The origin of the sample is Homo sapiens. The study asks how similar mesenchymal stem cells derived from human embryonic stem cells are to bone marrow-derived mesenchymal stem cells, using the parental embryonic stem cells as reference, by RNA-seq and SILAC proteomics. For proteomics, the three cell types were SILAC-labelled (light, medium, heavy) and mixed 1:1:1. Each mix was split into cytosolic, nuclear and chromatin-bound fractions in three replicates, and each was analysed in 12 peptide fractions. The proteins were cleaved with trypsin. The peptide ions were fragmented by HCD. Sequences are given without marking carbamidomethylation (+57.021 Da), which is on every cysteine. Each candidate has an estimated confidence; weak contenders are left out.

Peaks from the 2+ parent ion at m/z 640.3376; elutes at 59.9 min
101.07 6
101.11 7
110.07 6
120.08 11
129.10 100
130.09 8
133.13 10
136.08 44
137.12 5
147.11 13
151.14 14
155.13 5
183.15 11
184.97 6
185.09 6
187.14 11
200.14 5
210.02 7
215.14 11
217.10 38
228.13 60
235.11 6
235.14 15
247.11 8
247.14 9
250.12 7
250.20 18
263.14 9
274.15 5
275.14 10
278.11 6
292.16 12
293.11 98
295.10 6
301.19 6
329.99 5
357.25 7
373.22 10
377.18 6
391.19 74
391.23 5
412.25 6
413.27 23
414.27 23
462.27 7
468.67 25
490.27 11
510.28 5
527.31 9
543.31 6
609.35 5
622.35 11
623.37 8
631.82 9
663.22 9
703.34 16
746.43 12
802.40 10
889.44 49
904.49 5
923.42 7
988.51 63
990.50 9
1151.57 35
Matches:
1) KYVSVCEGPLK, probability 99%
Monoisotopic mass: 1278.6642 Da; Share of listed intensity explained: 41%; Bonds covered: 9 of 10; From protein: RAB7A-interacting MON1-CCZ1 complex subunit 1 (RIMOC1, A6NDU8); Order not shown by the fragments: P9-L10
Interpreted peaks: 129.10: y1-H2O | 988.51: y9 | 889.44: y8 | 136.08: imm Y | 1151.57: y10 | 414.27: y4 | 703.34: y6 | 147.11: y1 | 292.16: b2 | 275.14: b2-NH3 | 373.22: b3-H2O | 802.40: y7 | 631.82: p-NH3²⁺ | 130.09: y1-NH3 | 923.42: b8 | 357.25: y3 | 101.11: a1 | 543.31: y5 | 391.23: b3 | 274.15: b2-H2O